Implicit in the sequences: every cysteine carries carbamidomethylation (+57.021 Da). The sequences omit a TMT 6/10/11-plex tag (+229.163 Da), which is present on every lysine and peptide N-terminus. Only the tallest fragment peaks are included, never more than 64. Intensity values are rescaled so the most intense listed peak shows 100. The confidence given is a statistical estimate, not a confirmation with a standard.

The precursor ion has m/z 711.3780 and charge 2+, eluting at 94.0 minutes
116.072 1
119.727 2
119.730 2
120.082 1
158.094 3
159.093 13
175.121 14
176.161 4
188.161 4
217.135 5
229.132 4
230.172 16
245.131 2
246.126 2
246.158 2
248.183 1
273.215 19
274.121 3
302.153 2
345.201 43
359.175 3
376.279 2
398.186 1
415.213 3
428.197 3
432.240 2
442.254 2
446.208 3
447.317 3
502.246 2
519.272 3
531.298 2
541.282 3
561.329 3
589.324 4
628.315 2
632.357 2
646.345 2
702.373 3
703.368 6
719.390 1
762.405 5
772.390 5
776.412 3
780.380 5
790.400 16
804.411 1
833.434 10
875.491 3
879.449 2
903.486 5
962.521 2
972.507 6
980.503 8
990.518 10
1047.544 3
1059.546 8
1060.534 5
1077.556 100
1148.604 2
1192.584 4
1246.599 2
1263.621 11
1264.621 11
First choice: DPFGGSISWAR
How sure: very strong
Mods: only the fixed ones
Formula: C62[13C]4H97N16[15N]O18
Mass error: +7.9 ppm
Intensity explained: 79%
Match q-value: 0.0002
Taxon: Desulfitobacterium hafniense
Order not shown by the fragments: none
Ions assigned:
116.072 1 n/a
119.727 2 n/a
119.730 2 n/a
120.082 1 imm F
158.094 3 y(1)-NH3
159.093 13 imm W
175.121 14 y(1)
176.161 4 n/a
188.161 4 n/a
217.135 5 int. PF-CO
229.132 4 y(2)-NH3
230.172 16 tag ion
245.131 2 int. PF
246.126 2 int. SW-CO
246.158 2 y(2)
248.183 1 n/a
273.215 19 n/a
274.121 3 int. SW
302.153 2 int. PFG
345.201 43 b(1)
359.175 3 int. PFGG
376.279 2 n/a
398.186 1 n/a
415.213 3 y(3)-NH3
428.197 3 n/a
432.240 2 y(3)
442.254 2 b(2)
446.208 3 int. PFGGS
447.317 3 n/a
502.246 2 y(4)-NH3
519.272 3 y(4)
531.298 2 n/a
541.282 3 n/a
561.329 3 a(3)
589.324 4 b(3)
628.315 2 n/a
632.357 2 y(5)
646.345 2 b(4)
702.373 3 precursor-H2O(2+)
703.368 6 b(5)
719.390 1 y(6)
762.405 5 a(6)
772.390 5 b(6)-H2O
776.412 3 y(7)
780.380 5 n/a
790.400 16 b(6)
804.411 1 n/a
833.434 10 y(8)
875.491 3 a(7)
879.449 2 n/a
903.486 5 b(7)
962.521 2 a(8)
972.507 6 b(8)-H2O
980.503 8 y(9)
990.518 10 b(8)
1047.544 3 n/a
1059.546 8 y(10)-H2O
1060.534 5 y(10)-NH3
1077.556 100 y(10)
1148.604 2 n/a
1192.584 4 n/a
1246.599 2 n/a
1263.621 11 n/a
1264.621 11 n/a

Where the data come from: organism=Desulfitobacterium hafniense DCB-2. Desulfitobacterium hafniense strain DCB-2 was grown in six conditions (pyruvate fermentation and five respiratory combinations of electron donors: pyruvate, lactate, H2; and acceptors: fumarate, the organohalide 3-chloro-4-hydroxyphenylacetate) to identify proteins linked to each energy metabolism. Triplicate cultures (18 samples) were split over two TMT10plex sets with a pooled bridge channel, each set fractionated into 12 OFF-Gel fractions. Recorded for this sample: strain: DCB-2; material: cells; extract: OFF-Gel peptide fraction; fraction: 01. The enzyme used for digestion was trypsin. Acquisition details: instrument Orbitrap Fusion Lumos, fragmentation HCD.